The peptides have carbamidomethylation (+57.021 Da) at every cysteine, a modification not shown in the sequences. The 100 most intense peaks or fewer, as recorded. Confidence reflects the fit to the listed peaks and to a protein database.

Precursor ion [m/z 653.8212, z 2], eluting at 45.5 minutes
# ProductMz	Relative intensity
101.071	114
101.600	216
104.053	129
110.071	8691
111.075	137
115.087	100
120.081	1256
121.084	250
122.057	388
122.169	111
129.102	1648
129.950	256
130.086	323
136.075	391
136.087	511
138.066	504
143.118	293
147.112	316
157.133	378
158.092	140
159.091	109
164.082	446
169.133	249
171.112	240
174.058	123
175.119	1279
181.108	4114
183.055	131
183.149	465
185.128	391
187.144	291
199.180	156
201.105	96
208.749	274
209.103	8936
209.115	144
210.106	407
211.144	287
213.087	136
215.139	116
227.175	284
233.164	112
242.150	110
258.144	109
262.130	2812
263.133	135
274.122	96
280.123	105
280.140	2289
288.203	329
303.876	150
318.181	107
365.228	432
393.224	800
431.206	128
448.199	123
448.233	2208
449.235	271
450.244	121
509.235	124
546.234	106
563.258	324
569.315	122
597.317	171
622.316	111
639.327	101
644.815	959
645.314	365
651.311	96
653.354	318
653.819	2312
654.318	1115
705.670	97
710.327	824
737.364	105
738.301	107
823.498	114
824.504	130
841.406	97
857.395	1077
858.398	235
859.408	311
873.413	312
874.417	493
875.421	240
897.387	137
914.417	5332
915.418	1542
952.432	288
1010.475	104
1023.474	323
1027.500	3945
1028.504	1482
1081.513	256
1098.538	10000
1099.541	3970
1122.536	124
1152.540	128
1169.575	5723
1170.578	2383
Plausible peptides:
1. HAALGFFDCLR	confident
PTMs: only the fixed ones; Elemental formula: C59H87N17O15S; Theoretical neutral mass: 1305.6288 Da; Mass error: -0.7 ppm; Matched intensity: 87%; Cleavages seen: 10 of 10; Protein: Dehydrogenase/reductase SDR family member 7C (DHRS7C, A6NNS2); Protein's organism: Homo sapiens; Order taken from the database: none
Marked peaks: 1098.538 y9, 209.103 b2, 110.071 imm. H, 1169.575 y10, 914.417 y7, 181.108 a2, 1099.541 y9 isotope, 1027.500 y8, 262.130 b3-H2O, 1170.578 y10 isotope, 653.819 precursor++, 280.140 b3, 448.233 y3, 915.418 y7 isotope, 1028.504 y8 isotope, 175.119 y1, 120.081 imm. F, 654.318 precursor++ isotope, 857.395 y6, 644.815 precursor-H2O++, 710.327 y5, 393.224 b4, 365.228 a4, 210.106 b2 isotope, 185.128 internal-AL, 157.133 internal-AL-CO, 645.314 precursor-H2O++ isotope, 288.203 y2, 563.258 y4, 859.408 b8, 143.118 internal-LG-CO, 449.235 y3 isotope, 1081.513 y9-NH3, 121.084 imm. F isotope, 171.112 internal-LG, 858.398 y6 isotope, 597.317 b6, 158.092 y1-NH3, 111.075 imm. H isotope, 897.387 y7-NH3, 263.133 b3-H2O isotope, 1152.540 y10-NH3, 431.206 y3-NH3, 569.315 a6, 450.244 b5, 242.150 internal-ALG, 318.181 internal-LGF, 546.234 y4-NH3, 1010.475 y8-NH3, 274.122 internal-CL

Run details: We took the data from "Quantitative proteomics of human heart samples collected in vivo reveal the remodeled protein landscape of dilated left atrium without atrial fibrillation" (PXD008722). organism=Homo sapiens. Experimental condition: material: right atrium biopsy; clinical group: mitral valve regurgitation; fraction: 5. The protease used was trypsin. Measured on Q Exactive (HCD).